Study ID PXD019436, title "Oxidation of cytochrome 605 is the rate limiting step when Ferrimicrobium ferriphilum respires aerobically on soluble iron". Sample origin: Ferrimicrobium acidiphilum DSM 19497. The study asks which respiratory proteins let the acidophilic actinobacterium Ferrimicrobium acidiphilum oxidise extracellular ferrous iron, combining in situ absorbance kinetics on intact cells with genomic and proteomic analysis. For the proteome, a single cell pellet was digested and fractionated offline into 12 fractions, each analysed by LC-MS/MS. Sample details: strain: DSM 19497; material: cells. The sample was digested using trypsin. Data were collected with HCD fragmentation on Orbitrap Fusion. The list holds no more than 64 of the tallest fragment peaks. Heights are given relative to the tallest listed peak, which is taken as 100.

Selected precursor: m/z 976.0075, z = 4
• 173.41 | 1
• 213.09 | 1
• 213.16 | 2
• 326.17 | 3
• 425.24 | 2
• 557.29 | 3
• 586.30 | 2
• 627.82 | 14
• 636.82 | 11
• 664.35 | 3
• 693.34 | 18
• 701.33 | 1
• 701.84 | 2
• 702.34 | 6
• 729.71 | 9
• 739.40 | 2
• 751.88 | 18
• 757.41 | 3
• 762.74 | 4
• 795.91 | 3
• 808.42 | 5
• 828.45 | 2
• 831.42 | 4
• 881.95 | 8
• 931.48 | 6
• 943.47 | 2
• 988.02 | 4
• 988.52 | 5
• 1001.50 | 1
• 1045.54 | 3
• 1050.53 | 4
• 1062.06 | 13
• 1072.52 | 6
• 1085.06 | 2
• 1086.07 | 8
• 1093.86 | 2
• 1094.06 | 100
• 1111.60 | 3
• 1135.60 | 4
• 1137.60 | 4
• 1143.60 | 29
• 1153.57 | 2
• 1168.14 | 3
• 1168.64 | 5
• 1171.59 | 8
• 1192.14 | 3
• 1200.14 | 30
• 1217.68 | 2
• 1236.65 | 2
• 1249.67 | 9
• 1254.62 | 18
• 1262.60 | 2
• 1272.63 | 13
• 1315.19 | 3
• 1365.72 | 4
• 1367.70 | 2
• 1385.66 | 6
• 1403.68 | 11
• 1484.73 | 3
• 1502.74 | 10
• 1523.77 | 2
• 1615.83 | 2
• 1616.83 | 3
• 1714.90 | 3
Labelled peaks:
664.35 y5
1050.53 y9
1262.60 y11 +PD
795.91 y14(2+) +ATR
831.42 y15(2+) +A
881.95 y16(2+) +T
931.48 y17(2+) +V
988.02 y18(2+) +L
1045.54 y19(2+) +D
1094.06 y20(2+) +P
729.71 y20(3+)
1143.60 y21(2+) +V
762.74 y21(3+)
1200.14 y22(2+) +I
1249.67 y23(2+) +V
1315.19 y24(2+) +M
1365.72 y25(2+) +T
557.29 b6
757.41 b8 +SI
828.45 b9 +A
943.47 b10 +D
1072.52 b11 +E
1171.59 b12 +V
1272.63 b13 +T
1403.68 b14 +M
1502.74 b15 +V
1615.83 b16 +I
1714.90 b17 +V
751.88 y13-17(2+)
1062.06 y20-64(2+)
1085.06 y20-18(2+)
1111.60 y21-64(2+)
1168.14 y22-64(2+)
1217.68 y23-64(2+)
739.40 b8-18
1153.57 b12-18
1254.62 b13-18
1385.66 b14-18
1484.73 b15-18
213.09 int(PD)
213.16 int(VI)
326.17 int(PDL)
425.24 int(IVPD)
988.52 y18(2+) 13C
1168.64 y22-64(2+) 13C
1616.83 b16 13C
Sequence: TGIN[+0.9840]GLSIADEVTMVIVPDLVTAATRPDGTIDLAM[+15.9949]WK (medium, 75%); alternatively TGIN[+0.9840]GLSIADEVTMVIVPDLVTAATRPDGTIDLAMW[+15.9949]K (very low, 15%)
From protein: Phage tail sheath protein (FEAC_28460, A0A0D8FR14); Position in protein: 232-268; Measured neutral mass: 3900.001 Da